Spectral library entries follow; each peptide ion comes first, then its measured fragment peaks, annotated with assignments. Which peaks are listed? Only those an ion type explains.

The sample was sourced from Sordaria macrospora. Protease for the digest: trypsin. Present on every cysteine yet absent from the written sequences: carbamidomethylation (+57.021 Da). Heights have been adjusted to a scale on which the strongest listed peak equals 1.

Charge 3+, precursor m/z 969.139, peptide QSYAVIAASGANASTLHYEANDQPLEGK
1. [204.134,0.209] <y2>
2. [216.098,0.234] <b2>
3. [235.107,0.070] <YA internal>
4. [251.103,0.075] <SY internal>
5. [284.197,0.071] <AVI internal>
6. [315.167,0.152] <y3-18>
7. [322.140,0.237] <SYA internal>
8. [333.177,0.220] <y3>
9. [340.187,0.129] <PLE internal>
10. [361.151,0.212] <b3-18>
11. [362.135,0.296] <b3-17>
12. [379.161,0.289] <b3>
13. [421.208,0.217] <SYAV internal>
14. [432.187,0.285] <b4-18>
15. [433.171,0.694] <b4-17>
16. [450.197,0.380] <b4>
17. [521.273,0.091] <a5>
18. [525.302,0.079] <y5-18>
19. [531.258,0.236] <b5-18>
20. [532.241,0.447] <b5-17>
21. [543.315,0.974] <y5>
22. [549.267,0.182] <b5>
23. [644.339,0.100] <b6-18>
24. [645.331,0.147] <b6-17>
25. [653.365,0.082] <y6-18>
26. [654.344,0.326] <y6-17>
27. [671.374,0.266] <y6>
28. [716.364,0.102] <b7-17>
29. [786.408,0.125] <y7>
30. [900.444,0.167] <y8>
31. [963.469,0.097] <precursor-17^3>
32. [971.482,0.172] <y9>
33. [1087.019,0.144] <y21^2>
34. [1100.527,0.305] <y10>
35. [1263.595,0.461] <y11>
36. [1400.650,0.312] <y12>
37. [2014.947,0.343] <y19>
38. [2101.979,0.494] <y20>
39. [2244.046,1.000] <y22>
How sure: near certain, 99%